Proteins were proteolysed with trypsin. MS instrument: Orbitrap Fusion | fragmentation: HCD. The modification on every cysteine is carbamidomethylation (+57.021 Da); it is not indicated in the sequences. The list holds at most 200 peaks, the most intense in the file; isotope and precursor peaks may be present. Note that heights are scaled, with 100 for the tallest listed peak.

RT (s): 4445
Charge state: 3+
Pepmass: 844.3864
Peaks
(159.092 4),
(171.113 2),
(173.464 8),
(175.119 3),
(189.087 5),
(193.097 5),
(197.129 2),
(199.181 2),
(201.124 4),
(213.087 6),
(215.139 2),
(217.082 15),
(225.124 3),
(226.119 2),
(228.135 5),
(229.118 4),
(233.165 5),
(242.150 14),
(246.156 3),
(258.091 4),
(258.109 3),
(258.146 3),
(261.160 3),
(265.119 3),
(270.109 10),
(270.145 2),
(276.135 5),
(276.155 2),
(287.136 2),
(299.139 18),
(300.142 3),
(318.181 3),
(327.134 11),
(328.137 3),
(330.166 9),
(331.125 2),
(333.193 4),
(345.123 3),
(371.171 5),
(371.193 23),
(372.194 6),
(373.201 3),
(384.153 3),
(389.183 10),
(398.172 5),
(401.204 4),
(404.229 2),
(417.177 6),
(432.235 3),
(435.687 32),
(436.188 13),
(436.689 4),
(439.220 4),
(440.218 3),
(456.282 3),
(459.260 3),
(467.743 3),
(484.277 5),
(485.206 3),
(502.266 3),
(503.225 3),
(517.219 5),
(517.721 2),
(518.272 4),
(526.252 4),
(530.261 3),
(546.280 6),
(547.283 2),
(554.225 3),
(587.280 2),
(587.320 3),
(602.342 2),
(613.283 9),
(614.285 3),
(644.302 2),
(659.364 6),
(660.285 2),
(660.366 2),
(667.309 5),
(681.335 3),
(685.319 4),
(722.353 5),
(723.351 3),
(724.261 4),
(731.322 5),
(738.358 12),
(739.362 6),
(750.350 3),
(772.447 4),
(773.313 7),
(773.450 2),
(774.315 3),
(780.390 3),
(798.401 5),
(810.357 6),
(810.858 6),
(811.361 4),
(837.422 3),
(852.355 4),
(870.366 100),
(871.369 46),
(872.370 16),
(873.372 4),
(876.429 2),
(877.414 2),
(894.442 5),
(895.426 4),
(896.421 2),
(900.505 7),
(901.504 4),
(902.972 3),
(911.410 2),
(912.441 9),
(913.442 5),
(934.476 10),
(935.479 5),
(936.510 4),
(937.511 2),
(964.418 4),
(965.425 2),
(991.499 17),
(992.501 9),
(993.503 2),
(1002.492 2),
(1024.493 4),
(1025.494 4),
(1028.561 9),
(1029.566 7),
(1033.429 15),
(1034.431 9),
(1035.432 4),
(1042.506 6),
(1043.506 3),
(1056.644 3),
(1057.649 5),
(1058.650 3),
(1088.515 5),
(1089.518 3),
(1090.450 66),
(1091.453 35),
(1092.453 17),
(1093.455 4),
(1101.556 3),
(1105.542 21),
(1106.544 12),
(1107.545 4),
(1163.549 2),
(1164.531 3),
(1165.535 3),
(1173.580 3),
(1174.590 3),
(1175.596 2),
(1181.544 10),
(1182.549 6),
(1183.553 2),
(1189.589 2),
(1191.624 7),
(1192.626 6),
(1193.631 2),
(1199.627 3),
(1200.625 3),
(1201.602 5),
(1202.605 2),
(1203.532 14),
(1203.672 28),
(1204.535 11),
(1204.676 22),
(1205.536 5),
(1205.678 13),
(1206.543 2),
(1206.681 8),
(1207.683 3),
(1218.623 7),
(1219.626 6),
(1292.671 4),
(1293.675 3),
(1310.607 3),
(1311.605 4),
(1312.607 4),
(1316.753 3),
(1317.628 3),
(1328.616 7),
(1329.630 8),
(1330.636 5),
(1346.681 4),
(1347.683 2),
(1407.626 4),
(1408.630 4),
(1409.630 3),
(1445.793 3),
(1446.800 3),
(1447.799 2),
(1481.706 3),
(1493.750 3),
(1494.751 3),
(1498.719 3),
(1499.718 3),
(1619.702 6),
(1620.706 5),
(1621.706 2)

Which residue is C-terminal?
Residue: lysine (K).

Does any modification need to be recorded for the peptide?
No, none to report.

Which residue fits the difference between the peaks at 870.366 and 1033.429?
Spacing 163.063 -> tyrosine (Y), residue mass 163.063.

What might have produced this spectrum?
YYASSILNPDGFLGYPCSSYEK 0.99

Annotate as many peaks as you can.
mz,ion
171.113,int(LG)
201.124,int(SI)
213.087,int(PD)
228.135,int(LN)
233.165,int(FL-CO)
258.091,int(PC)
258.146,y2-H2O+
261.160,int(FL)
270.109,int(PDG)
276.155,y2+
299.139,a2+
300.142,a2+ isotope
318.181,int(GFL)
327.134,b2+
328.137,b2+ isotope
345.123,int(PCS)
384.153,int(NPDG)
398.172,b3+
417.177,int(PDGF)
435.687,y7++
436.188,y7++ isotope
436.689,y7++ 2nd isotope
439.220,y3+
485.206,b4+
517.219,y8++
517.721,y8++ isotope
526.252,y4+
530.261,int(PDGFL)
554.225,b5-H2O+
587.280,int(PDGFLG)
613.283,y5+
614.285,y5+ isotope
667.309,b6-H2O+
685.319,b6+
724.261,int(PCSSYE)
773.313,y6+
774.315,y6+ isotope
780.390,b7-H2O+
798.401,b7+
810.357,y14++
810.858,y14++ isotope
811.361,y14++ 2nd isotope
852.355,y7-H2O+
870.366,y7+
871.369,y7+ isotope
872.370,y7+ 2nd isotope
873.372,y7+ 3rd isotope
894.442,b8-H2O+
895.426,b8-NH3+
896.421,b8-NH3+ isotope
912.441,b8+
913.442,b8+ isotope
1033.429,y8+
1034.431,y8+ isotope
1035.432,y8+ 2nd isotope
1090.450,y9+
1091.453,y9+ isotope
1092.453,y9+ 2nd isotope
1093.455,y9+ 3rd isotope
1164.531,b11-NH3+
1165.535,b11-NH3+ isotope
1181.544,b11+
1182.549,b11+ isotope
1183.553,b11+ 2nd isotope
1203.532,y10+
1204.535,y10+ isotope
1205.536,y10+ 2nd isotope
1206.543,y10+ 3rd isotope
1310.607,b12-H2O+
1311.605,b12-H2O+ isotope
1312.607,b12-H2O+ 2nd isotope
1328.616,b12+
1329.630,b12+ isotope
1330.636,b12+ 2nd isotope
1407.626,y12+
1408.630,y12+ isotope
1409.630,y12+ 2nd isotope
1481.706,b14-NH3+
1498.719,b14+
1499.718,b14+ isotope
1619.702,y14+
1620.706,y14+ isotope
1621.706,y14+ 2nd isotope